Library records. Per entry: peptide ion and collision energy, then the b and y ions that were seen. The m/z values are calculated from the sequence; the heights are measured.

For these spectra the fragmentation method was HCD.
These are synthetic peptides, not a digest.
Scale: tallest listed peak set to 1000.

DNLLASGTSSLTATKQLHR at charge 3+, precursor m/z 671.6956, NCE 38
175.119 : 150 y1
230.077 : 1000 b2
312.178 : 80 y2
343.161 : 310 b3
391.735 : 10 y6++
425.262 : 70 y3
427.254 : 10 y7++
456.245 : 20 b4
477.778 : 50 y8++
534.320 : 20 y9++
553.320 : 100 y4
577.836 : 40 y10++
621.352 : 60 y11++
671.875 : 30 y12++
681.415 : 90 y5
700.386 : 70 y13++
743.902 : 110 y14++
779.421 : 140 y15++
782.463 : 180 y6
835.963 : 40 y16++
853.500 : 240 y7
954.548 : 400 y8
1067.632 : 120 y9
1154.664 : 120 y10
1241.696 : 100 y11
1342.744 : 10 y12
1399.765 : 20 y13
1486.797 : 10 y14

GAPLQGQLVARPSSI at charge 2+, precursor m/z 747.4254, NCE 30
129.066 : 10 b2
219.134 : 20 y2
226.119 : 160 b3
339.203 : 430 b4
403.219 : 210 y4
467.261 : 80 b5
524.283 : 100 b6
559.320 : 170 y5
578.328 : 60 y11++
630.357 : 380 y6
634.870 : 20 y12++
638.362 : 20 b13++
652.341 : 20 b7
683.396 : 1000 y13++
718.915 : 20 y14++
729.425 : 330 y7
765.425 : 30 b8
842.509 : 270 y8
864.494 : 30 b9
935.531 : 20 b10
970.568 : 130 y9
1027.589 : 710 y10
1091.632 : 120 b11
1155.648 : 350 y11
1268.732 : 90 y12
1365.785 : 30 y13

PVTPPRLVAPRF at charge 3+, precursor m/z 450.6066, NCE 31
197.128 : 170 b2
298.176 : 50 b3
419.240 : 10 y3
478.295 : 40 y8++
490.277 : 10 y4
526.822 : 400 y9++
577.346 : 1000 y10++
589.346 : 20 y5
626.880 : 550 y11++
702.430 : 20 y6

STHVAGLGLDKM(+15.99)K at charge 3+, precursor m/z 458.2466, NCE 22
326.146 : 200 b3
354.191 : 200 y6++
474.763 : 400 y9++
524.297 : 600 y10++
537.270 : 200 y4
592.826 : 1000 y11++

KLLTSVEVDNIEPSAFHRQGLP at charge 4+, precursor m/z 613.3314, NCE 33
116.071 : 300 y1
229.155 : 40 y2
242.186 : 70 b2
354.201 : 50 y6++
355.270 : 120 b3
386.234 : 40 b7++
456.318 : 60 b4
506.770 : 70 y9++
543.350 : 220 b5
555.296 : 1000 y10++
570.336 : 170 y5
619.817 : 210 y11++
642.419 : 330 b6
676.359 : 50 y12++
707.395 : 190 y6
719.893 : 50 b13++
733.381 : 200 y13++
771.461 : 540 b7
790.894 : 130 y14++
840.429 : 60 y15++
854.463 : 170 y7
870.529 : 80 b8
925.500 : 90 y8
985.556 : 120 b9
1012.532 : 90 y9
1099.599 : 160 b10
1109.585 : 440 y10
1111.582 : 80 b20++
1238.628 : 80 y11

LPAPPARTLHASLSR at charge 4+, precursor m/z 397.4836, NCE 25
211.144 : 20 b2
262.151 : 10 y2
335.685 : 10 y6++
375.235 : 30 y3
402.740 : 10 b8++
403.567 : 40 y11+++
435.918 : 1000 y12+++
459.597 : 130 y13+++
462.267 : 70 y4
491.948 : 130 y14+++
533.304 : 50 y5
556.320 : 10 y10++
604.847 : 350 y11++
653.373 : 350 y12++
688.891 : 70 y13++